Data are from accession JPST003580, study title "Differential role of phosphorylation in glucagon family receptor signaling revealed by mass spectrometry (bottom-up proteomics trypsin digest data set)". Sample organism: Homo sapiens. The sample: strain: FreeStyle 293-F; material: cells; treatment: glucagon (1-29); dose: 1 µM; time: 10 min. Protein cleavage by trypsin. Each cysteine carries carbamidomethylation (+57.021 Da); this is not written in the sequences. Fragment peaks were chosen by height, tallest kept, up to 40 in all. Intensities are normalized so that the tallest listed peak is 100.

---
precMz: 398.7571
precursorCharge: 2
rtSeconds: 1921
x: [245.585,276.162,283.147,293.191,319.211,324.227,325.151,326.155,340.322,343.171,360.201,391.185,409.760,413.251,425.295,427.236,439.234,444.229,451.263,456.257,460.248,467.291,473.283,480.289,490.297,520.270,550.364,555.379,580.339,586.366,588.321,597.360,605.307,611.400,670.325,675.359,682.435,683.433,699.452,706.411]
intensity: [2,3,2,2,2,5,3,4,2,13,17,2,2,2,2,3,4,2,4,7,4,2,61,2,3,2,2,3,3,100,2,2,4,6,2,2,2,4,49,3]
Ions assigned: 360.201 (y3 +ANR), 473.283 (y4 +L), 586.366 (y5 +I), 699.452 (y6 +L), 324.227 (b3 +PLI), 343.171 (y3-NH3), 456.257 (y4-NH3)
Call: PLILANR
Match probability: 0.80
Not ruled out: something unlisted, probability 0.20
Precursor neutral mass: 795.500 Da